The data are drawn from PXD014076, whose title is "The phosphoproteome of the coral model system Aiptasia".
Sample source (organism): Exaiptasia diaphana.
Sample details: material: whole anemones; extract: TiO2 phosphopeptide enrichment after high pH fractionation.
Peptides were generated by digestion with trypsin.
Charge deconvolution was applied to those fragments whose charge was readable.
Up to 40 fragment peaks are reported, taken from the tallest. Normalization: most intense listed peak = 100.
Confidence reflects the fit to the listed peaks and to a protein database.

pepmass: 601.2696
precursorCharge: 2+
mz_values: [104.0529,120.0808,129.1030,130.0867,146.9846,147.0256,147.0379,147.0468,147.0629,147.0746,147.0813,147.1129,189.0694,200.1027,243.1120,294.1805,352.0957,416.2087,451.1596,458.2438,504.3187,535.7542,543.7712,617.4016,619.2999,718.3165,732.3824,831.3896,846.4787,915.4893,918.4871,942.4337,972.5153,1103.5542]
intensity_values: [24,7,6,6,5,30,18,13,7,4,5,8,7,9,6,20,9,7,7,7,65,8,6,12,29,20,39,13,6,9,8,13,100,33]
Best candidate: MGS(ph)DNLPLFK
Estimated confidence: 0.99
PTMs: phosphorylation on S3; Theoretical neutral mass: 1200.5250 Da; Explained intensity: 49%; Protein's organism: Exaiptasia diaphana; Residues whose order the peaks leave open: D4-N5, P7-L8
Matched peaks: 104.0529 imm. M | 120.0808 imm. F | 129.1030 y1-H2O | 130.0867 y1-NH3 | 147.1129 y1 | 189.0694 b2 | 294.1805 y2 | 504.3187 y4 | 535.7542 y9++ | 617.4016 y5 | 846.4787 y7 | 915.4893 y8-H3PO4 | 972.5153 y9-H3PO4